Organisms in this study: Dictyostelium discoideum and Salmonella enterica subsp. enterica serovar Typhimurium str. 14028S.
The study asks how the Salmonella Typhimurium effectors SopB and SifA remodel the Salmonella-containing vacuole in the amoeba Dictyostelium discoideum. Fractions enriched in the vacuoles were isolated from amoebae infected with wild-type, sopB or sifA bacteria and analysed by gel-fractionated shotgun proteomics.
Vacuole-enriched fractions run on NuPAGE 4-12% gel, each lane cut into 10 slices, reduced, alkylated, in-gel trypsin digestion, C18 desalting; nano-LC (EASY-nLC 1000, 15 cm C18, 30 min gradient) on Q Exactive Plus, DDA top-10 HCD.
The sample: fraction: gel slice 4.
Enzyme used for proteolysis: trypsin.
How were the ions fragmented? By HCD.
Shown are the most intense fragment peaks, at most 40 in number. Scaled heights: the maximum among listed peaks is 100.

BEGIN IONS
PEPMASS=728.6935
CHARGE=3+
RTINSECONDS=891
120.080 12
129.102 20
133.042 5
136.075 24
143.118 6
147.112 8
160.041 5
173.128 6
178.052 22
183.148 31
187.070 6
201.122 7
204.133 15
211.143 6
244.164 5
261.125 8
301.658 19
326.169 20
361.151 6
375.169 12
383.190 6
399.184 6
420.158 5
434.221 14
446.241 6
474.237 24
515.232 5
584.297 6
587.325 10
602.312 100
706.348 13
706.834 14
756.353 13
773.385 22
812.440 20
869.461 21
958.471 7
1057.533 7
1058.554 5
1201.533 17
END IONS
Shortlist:
- IM[Oxidation]NVIGEPIDGC[Carbamidomethyl]GPIPATE[Carbamidomethyl]K	0.70
Neutral mass: 2183.059 Da
Annotation: 129.10 (y1-H2O) | 133.04 (imm C(cam)) | 147.11 (y1) | 183.15 (internal PI-CO) | 187.07 (internal GE) | 211.14 (internal PI) | 261.13 (b2) | 301.66 (y5++) | 326.17 (internal PID) | 361.15 (internal M[Oxidation]NV) | 375.17 (b3) | 383.19 (internal PIDG) | 434.22 (y3) | 446.24 (a4) | 474.24 (b4) | 584.30 (y5-H2O) | 587.33 (b5) | 602.31 (y5) | 706.35 (y13++) | 756.35 (b7-NH3) | 773.39 (b7) | 812.44 (y7) | 869.46 (y8) | 1201.53 (y11)